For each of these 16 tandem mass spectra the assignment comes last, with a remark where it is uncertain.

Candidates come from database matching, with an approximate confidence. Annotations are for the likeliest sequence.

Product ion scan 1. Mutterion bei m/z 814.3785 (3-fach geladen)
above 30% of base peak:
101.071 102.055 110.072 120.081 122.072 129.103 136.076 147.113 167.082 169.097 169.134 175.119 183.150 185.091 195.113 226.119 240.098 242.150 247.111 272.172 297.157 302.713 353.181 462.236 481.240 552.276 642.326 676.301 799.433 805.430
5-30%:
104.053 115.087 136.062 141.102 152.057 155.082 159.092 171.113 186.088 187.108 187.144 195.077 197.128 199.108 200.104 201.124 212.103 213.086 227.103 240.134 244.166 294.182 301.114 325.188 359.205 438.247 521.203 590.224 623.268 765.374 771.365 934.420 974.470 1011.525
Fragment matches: imm(Q) (101.07) | imm(Y) (136.08) | y1 (175.12) | a2 (212.10) | b2 (240.10) | a3 (325.19) | b3 (353.18) | b4 (481.24) | b5 (552.28) | y8-98 (676.30) | y11-98 (974.47)
Peptide candidates:
1. [Gln->pyro-Glu]-QQLQAQYGGLDALGQLGS[Phospho]GGSSSR | 55%
2. [Gln->pyro-Glu]-QQLQAQYGGLDALGQLGSGGS[Phospho]SSR | 20%
3. [Gln->pyro-Glu]-QQLQAQYGGLDALGQLGSGGSSS[Phospho]R | 5%
4. [Gln->pyro-Glu]-QQLQAQYGGLDALGQLGSGGSS[Phospho]SR | 5%
Same sequence; the site is what is uncertain.
Organism: Neurospora crassa | Neutral mass: 2440.114 Da

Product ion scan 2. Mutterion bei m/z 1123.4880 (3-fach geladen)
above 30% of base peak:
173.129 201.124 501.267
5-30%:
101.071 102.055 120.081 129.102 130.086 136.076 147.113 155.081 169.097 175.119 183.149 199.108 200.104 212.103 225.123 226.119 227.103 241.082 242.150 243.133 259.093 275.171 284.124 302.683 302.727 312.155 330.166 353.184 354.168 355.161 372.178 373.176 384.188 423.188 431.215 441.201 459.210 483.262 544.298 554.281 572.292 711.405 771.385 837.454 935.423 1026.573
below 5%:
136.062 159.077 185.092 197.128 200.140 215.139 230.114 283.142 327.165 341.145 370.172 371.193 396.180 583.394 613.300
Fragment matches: imm(Q) (101.07) | imm(E) (102.06) | y1-18 (129.10) | y1-17 (130.09) | y1 (147.11) | internal-AS (159.08) | a2 (173.13) | internal-PE-28 (199.11) | internal-QA (200.10) | y2-18 (200.14) | b2 (201.12) | internal-ASA-18 (212.10) | internal-LE-28 (215.14) | internal-LE-18 (225.12) | internal-PE (227.10) | internal-ASA (230.11) | internal-EE-18 (241.08) | internal-LQ (242.15) | internal-LE (243.13) | internal-EE (259.09) | y3 (275.17) | internal-PEG (284.12) | b3-18 (312.16) | b3 (330.17) | internal-ELQ-18 (353.18) | internal-LEE-18 (354.17) | internal-PEGA (355.16) | internal-ELQ (371.19) | internal-LEE (372.18) | a4 (431.22) | b4-18 (441.20) | b4 (459.21) | y5-18 (483.26) | y5 (501.27) | a5 (544.30) | b5-18 (554.28) | b5 (572.29) | y7 (711.41) | b7 (771.39) | y9-98 (837.45) | y9 (935.42)
Peptide candidates:
1. SLEELQASAASAATAKADDDEEDDGS[Phospho]PIPEGAK | 90%
Formula: C134H215N36O63P | Organism: Neurospora crassa | Neutral mass: 3367.442 Da

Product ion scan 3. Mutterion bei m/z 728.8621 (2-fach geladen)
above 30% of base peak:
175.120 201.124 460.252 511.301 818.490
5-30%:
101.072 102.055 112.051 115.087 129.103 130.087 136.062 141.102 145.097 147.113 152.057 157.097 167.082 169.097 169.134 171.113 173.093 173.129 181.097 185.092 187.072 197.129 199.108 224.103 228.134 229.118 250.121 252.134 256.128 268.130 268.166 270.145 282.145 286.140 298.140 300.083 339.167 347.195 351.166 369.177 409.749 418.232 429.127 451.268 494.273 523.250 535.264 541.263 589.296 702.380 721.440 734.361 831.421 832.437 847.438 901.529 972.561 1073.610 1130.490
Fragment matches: a2 (157.10) | b2-18 (167.08) | y1 (175.12) | b2 (185.09) | b3-18 (268.13) | b3 (286.14) | b4-18 (369.18) | y8^2 (409.75) | y9-98^2 (451.27) | y5-17 (494.27) | y5 (511.30) | b6-98 (541.26) | y7 (721.44) | y8 (818.49) | y9-98 (901.53) | y10-98 (972.56) | y11-98 (1073.61)
Peptide candidates:
1. SPTTAT[Phospho]PPLPPAAR | 99%
Formula: C61H102N17O22P | Organism: Neurospora crassa | Neutral mass: 1455.710 Da

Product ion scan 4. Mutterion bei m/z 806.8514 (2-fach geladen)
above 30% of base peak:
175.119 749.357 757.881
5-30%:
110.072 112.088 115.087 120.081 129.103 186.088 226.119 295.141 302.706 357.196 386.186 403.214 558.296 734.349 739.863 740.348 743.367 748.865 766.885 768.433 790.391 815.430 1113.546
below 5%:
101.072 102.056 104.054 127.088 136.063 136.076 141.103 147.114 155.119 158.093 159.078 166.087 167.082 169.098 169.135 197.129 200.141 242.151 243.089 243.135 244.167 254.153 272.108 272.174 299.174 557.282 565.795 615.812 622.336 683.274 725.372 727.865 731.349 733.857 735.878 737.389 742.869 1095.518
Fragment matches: a1 (101.07) | imm(M) (104.05) | imm(R-17) (112.09) | y1-17 (158.09) | y1 (175.12) | y3-17 (386.19) | y3 (403.21) | y10^2 (558.30) | y11^2 (615.81) | y7 (815.43)
Peptide candidates:
1. QSS[Phospho]DSGRPMAIPMR | 75%
2. QS[Phospho]SDSGRPMAIPMR | 15%
Same sequence; the site is what is uncertain.
Organism: Neurospora crassa | Neutral mass: 1611.688 Da

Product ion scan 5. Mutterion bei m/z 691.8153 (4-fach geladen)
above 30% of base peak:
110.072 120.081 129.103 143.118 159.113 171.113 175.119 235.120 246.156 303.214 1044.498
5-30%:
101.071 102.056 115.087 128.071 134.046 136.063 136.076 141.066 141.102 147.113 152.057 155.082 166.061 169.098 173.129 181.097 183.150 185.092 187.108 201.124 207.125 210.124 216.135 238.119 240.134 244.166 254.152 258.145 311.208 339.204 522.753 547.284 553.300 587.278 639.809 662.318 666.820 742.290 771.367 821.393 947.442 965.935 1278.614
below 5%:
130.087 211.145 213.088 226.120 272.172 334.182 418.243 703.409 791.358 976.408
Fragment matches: imm(Q) (101.07) | imm(E) (102.06) | imm(H) (110.07) | imm(F) (120.08) | a2 (143.12) | internal-PG (155.08) | internal-SV-28 (159.11) | internal-SV-18 (169.10) | b2 (171.11) | internal-LS-28 (173.13) | y1 (175.12) | internal-SV (187.11) | internal-LS (201.12) | internal-PH-28 (207.13) | internal-SK (216.14) | internal-PH (235.12) | b3-18 (240.13) | internal-PGV (254.15) | b3 (258.15) | y2 (303.21) | b4-18 (339.20) | y3 (418.24) | y9^2 (522.75) | y4 (547.28) | y11^2 (639.81) | y5 (662.32) | y6 (791.36) | y8 (947.44) | y9 (1044.50) | y11 (1278.61)
Peptide candidates:
1. GLSVFSKQS[Phospho]EDEVPHPGVEDEDKR | 45%
2. GLSVFS[Phospho]KQSEDEVPHPGVEDEDKR | 40%
3. anything else | 15%
Same sequence; the site is what is uncertain.
Organism: Neurospora crassa | Neutral mass: 2763.232 Da

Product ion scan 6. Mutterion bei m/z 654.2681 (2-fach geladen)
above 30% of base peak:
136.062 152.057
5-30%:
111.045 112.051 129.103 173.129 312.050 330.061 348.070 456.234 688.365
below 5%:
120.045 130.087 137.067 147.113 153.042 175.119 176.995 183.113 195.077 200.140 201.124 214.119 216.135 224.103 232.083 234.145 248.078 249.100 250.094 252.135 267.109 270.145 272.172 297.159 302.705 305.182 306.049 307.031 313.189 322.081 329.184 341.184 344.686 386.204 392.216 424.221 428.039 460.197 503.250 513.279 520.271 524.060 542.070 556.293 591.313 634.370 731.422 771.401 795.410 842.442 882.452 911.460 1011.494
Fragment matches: y1-18 (129.10) | y1-17 (130.09) | y1 (147.11) | a2 (173.13) | b2-18 (183.11) | b2 (201.12) | y2-18 (216.14) | y2 (234.15) | b3-98 (270.15) | y3 (305.18) | b4-98 (341.18) | y7^2 (344.69) | y8-98^2 (386.20) | y4 (392.22) | y5-17 (503.25) | y5 (520.27) | y6 (591.31) | y7 (688.37) | y8-98 (771.40) | y9-98 (842.44)
Peptide candidates:
1. SLS[Phospho]AT[Phospho]PAQSASK | 80%
2. S[Phospho]LSAT[Phospho]PAQSASK | 20%
Same sequence; the site is what is uncertain.
Organism: Neurospora crassa | Neutral mass: 1306.522 Da

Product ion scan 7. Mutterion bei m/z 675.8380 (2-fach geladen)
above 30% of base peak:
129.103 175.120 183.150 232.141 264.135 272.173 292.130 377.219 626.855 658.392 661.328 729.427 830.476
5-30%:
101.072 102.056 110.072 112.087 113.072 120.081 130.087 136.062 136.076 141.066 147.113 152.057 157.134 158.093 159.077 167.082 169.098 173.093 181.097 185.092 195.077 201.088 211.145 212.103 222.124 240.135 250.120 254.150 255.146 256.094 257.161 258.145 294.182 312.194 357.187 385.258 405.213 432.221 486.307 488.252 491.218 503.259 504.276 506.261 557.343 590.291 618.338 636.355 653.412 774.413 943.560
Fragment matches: a1 (102.06) | imm(R-17) (112.09) | y1-17 (158.09) | y1 (175.12) | y2-17 (255.15) | y2 (272.17) | internal-PIT-18 (294.18) | internal-PIT (312.19) | y3 (385.26) | y4 (486.31) | y5 (557.34) | precursor-98^2 (626.86) | y6 (658.39) | y7 (729.43) | y8 (830.48) | y9 (943.56)
Peptide candidates:
1. [Acetyl]-ST[Phospho]PITATATLPR | 80%
2. [Acetyl]-S[Phospho]TPITATATLPR | 15%
Same sequence; the site is what is uncertain.
Organism: Neurospora crassa | Neutral mass: 1349.661 Da

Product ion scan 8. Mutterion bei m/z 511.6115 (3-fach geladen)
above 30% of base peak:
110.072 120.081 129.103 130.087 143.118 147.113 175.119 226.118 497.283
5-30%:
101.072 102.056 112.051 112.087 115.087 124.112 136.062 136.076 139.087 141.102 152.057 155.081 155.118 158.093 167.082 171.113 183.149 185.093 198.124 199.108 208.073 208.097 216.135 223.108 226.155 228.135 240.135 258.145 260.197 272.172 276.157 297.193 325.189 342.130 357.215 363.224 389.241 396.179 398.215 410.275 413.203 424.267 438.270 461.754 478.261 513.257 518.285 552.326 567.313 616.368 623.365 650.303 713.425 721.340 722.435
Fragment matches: imm(E) (102.06) | imm(R-17) (112.09) | y1-18 (129.10) | y1-17 (130.09) | a2 (143.12) | y1 (147.11) | b2 (171.11) | internal-PGA (226.12) | internal-GAV (228.14) | y2-18 (258.15) | y2 (276.16) | internal-PGAV (325.19) | y7^2 (357.22) | y3 (389.24) | internal-PGAVL (438.27) | b5-98 (497.28) | internal-PGAVLE (567.31) | y6 (616.37) | y7 (713.43) | b7-98 (722.44)
Peptide candidates:
1. VATRS[Phospho]PKPGAVLEK | 90%
2. VAT[Phospho]RSPKPGAVLEK | 10%
Same sequence; the site is what is uncertain.
Formula: C64H114N19O22P | Organism: Neurospora crassa | Neutral mass: 1531.813 Da

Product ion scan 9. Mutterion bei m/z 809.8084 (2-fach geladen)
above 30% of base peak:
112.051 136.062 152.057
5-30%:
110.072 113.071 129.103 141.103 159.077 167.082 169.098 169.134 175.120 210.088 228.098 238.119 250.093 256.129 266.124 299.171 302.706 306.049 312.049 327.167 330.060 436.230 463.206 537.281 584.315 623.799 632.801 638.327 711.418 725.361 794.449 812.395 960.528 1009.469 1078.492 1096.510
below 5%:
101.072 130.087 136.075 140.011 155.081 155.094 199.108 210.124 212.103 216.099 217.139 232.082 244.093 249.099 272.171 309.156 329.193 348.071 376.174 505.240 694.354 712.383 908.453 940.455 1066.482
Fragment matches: imm(Q) (101.07) | b2 (159.08) | y1 (175.12) | b3-98 (228.10) | b4-98 (327.17) | y4 (436.23) | y10-98^2 (505.24) | y5 (537.28) | y6 (638.33) | y7 (725.36) | y8 (812.40) | y9 (940.46) | y10-98 (1009.47) | y11-98 (1096.51)
Peptide candidates:
1. ASS[Phospho]VSS[Phospho]QSSTTGGFR | 90%
Formula: C58H97N19O31P2 | Organism: Neurospora crassa | Neutral mass: 1617.602 Da

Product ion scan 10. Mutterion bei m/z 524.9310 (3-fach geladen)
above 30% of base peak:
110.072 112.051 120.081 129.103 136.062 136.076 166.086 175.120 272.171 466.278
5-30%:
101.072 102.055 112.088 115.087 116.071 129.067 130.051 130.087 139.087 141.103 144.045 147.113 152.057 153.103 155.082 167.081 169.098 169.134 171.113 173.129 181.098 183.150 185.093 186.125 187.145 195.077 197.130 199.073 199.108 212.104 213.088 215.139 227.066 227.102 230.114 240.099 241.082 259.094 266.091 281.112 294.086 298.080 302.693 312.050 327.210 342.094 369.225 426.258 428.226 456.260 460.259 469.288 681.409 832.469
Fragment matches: imm(Q) (101.07) | imm(R-17) (112.09) | y1 (175.12) | a2 (187.15) | b2-18 (197.13) | b2 (215.14) | y2 (272.17) | y3 (369.23) | y4 (466.28) | y8-98 (832.47)
Peptide candidates:
1. ITTQQASIS[Phospho]PPPPR | 70%
2. ITTQQAS[Phospho]ISPPPPR | 20%
Same sequence; the site is what is uncertain.
Organism: Neurospora crassa | Neutral mass: 1571.771 Da

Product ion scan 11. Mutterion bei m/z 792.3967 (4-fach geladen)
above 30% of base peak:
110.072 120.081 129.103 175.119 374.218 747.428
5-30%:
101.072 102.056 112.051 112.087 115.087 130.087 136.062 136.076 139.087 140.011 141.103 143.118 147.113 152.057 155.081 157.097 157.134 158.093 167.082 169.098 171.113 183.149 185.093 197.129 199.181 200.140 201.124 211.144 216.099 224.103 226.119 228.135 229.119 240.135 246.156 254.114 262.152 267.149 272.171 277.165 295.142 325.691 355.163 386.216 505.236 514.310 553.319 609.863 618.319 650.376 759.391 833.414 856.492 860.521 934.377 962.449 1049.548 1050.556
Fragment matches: imm(Q) (101.07) | imm(E) (102.06) | imm(H) (110.07) | imm(R-17) (112.09) | a2 (157.10) | y1-17 (158.09) | b2-18 (167.08) | y1 (175.12) | b2 (185.09) | internal-PGA (226.12) | b3-98 (254.11) | y4^2 (277.17) | y5^2 (325.69) | internal-PGAE (355.16) | y6^2 (374.22) | y4 (553.32) | y5 (650.38) | y6 (747.43) | y7 (860.52)
Peptide candidates:
1. SPS[Phospho]PGAELDVTEIQHLHSSQILPPHIQR | 50%
2. S[Phospho]PSPGAELDVTEIQHLHSSQILPPHIQR | 25%
3. SPSPGAELDVTEIQHLHS[Phospho]SQILPPHIQR | 10%
4. SPSPGAELDVTEIQHLHSS[Phospho]QILPPHIQR | 5%
5. anything else | 10%
Same sequence; the site is what is uncertain.
Organism: Neurospora crassa | Neutral mass: 3165.558 Da

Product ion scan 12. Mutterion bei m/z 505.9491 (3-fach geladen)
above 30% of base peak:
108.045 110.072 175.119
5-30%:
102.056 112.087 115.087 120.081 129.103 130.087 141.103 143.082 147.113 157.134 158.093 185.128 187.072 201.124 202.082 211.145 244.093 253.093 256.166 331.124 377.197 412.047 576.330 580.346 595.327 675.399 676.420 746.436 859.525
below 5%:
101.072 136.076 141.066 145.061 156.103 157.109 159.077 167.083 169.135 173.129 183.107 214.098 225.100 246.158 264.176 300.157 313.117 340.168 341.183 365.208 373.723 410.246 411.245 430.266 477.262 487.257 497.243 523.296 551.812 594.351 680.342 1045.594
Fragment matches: imm(E) (102.06) | imm(R-17) (112.09) | a2 (115.09) | b2 (143.08) | y1-18 (157.11) | y1-17 (158.09) | y1 (175.12) | internal-SGG (202.08) | internal-GGE (244.09) | y2 (246.16) | b3 (256.17) | internal-GEL (300.16) | internal-SGGE (331.12) | y7-17^2 (365.21) | y7^2 (373.72) | y3 (377.20) | y8^2 (430.27) | y10^2 (523.30) | y11^2 (551.81) | y5 (576.33) | y12^2 (595.33) | y6 (675.40) | y7 (746.44) | y8 (859.53) | y10 (1045.59)
Peptide candidates:
1. AALASGGELAVAKMAR | 99%
Formula: C64H114N20O20S | Organism: Neurospora crassa | Neutral mass: 1514.825 Da

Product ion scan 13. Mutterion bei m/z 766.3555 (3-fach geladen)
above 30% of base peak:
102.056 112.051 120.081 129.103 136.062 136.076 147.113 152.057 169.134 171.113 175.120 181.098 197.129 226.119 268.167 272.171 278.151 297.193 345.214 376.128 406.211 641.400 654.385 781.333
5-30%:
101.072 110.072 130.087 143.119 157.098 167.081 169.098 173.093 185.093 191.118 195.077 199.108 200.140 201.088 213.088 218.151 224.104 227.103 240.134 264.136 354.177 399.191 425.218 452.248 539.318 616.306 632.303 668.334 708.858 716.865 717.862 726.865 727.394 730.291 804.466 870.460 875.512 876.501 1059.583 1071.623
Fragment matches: imm(E) (102.06) | y1-18 (129.10) | y1-17 (130.09) | imm(Y) (136.08) | a2 (143.12) | y1 (147.11) | b2 (171.11) | b3-98 (240.13) | internal-PVA (268.17) | internal-PAK (297.19) | y3 (345.21) | internal-EPTA (399.19) | y6 (641.40) | b7-98 (730.29) | y7 (804.47) | y10 (1071.62)
Peptide candidates:
1. AVS[Phospho]PS[Phospho]PEPTAEPVAYPAKPTK | 60%
2. AVS[Phospho]PSPEPT[Phospho]AEPVAYPAKPTK | 25%
3. AVSPS[Phospho]PEPT[Phospho]AEPVAYPAKPTK | 5%
Same sequence; the site is what is uncertain.
Organism: Neurospora crassa | Neutral mass: 2296.045 Da

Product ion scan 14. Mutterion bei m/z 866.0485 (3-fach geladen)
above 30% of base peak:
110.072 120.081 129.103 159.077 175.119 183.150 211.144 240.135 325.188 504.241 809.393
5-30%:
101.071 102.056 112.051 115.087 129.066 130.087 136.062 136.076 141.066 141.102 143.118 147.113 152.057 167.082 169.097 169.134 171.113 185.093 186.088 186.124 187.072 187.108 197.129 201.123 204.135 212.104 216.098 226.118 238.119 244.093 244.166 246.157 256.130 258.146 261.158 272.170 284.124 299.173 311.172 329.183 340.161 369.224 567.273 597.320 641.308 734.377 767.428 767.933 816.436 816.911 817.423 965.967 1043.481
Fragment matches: imm(E) (102.06) | imm(H) (110.07) | y1-18 (129.10) | y1-17 (130.09) | y1 (147.11) | a2 (159.08) | internal-GGA (186.09) | y2-18 (186.12) | b2 (187.07) | y2-17 (187.11) | y2 (204.14) | internal-GAD (244.09) | a3 (256.13) | b3 (284.12) | internal-LNT-18 (311.17) | internal-PLN (325.19) | internal-LNT (329.18) | y6 (504.24) | y7 (641.31) | y9 (809.39)
Peptide candidates:
1. GEPLNTNGVNGEHLSTS[Phospho]PAHGGADGK | 55%
2. GEPLNTNGVNGEHLS[Phospho]TSPAHGGADGK | 20%
3. GEPLNTNGVNGEHLST[Phospho]SPAHGGADGK | 10%
4. anything else | 15%
Same sequence; the site is what is uncertain.
Organism: Neurospora crassa | Neutral mass: 2595.124 Da

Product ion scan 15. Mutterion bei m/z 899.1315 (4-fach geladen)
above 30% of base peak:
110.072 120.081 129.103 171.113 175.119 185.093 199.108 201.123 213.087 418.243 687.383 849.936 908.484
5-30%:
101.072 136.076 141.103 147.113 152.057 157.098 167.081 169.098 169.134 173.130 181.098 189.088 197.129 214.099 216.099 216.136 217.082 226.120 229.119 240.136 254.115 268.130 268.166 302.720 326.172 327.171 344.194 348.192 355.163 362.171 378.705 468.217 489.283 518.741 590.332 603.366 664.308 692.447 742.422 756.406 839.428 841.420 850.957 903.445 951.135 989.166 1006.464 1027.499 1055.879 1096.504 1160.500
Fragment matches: imm(H) (110.07) | imm(F) (120.08) | a2 (171.11) | y1 (175.12) | b2-18 (181.10) | b2 (199.11) | internal-AGS (216.10) | b3-18 (268.13) | y7^2 (344.19) | b4-18 (355.16) | y8-98^2 (378.71) | y4 (418.24) | y5 (489.28) | b10^2 (518.74) | y6 (590.33) | internal-PSLNHD (664.31) | y7 (687.38) | y8-98 (756.41) | b9-18 (903.45)
Peptide candidates:
1. TPSSPSLNHDFFSDMSTHTNNSSTM[Oxidation]S[Phospho]PTAGSVR | 80%
2. TPSSPSLNHDFFSDM[Oxidation]STHTNNSSTMS[Phospho]PTAGSVR | 10%
3. anything else | 10%
Same sequence; the site is what is uncertain.
Organism: Neurospora crassa | Neutral mass: 3592.497 Da

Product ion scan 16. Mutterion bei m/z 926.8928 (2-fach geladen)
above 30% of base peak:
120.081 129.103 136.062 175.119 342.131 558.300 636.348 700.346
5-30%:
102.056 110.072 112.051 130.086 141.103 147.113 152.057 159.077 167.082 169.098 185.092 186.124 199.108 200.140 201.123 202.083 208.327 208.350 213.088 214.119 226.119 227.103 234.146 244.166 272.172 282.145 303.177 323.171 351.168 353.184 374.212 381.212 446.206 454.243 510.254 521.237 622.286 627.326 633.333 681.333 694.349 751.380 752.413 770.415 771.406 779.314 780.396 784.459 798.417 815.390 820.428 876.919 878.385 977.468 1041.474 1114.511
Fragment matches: imm(E) (102.06) | imm(F) (120.08) | b2 (159.08) | y1 (175.12) | y2 (303.18) | y3 (374.21) | b5-18 (446.21) | y5 (558.30) | y6-98 (627.33) | y8-98 (815.39)
Peptide candidates:
1. TGFGTLSEM[Oxidation]STS[Phospho]PSAQR | 80%
2. TGFGTLSEM[Oxidation]S[Phospho]TSPSAQR | 5%
3. anything else | 15%
Same sequence; the site is what is uncertain.
Organism: Neurospora crassa | Neutral mass: 1851.771 Da

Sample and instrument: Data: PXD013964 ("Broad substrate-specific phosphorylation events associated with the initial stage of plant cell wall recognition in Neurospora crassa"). The sample originates from Neurospora crassa. The digestion used trypsin. Tandem mass spectra were obtained on Q Exactive.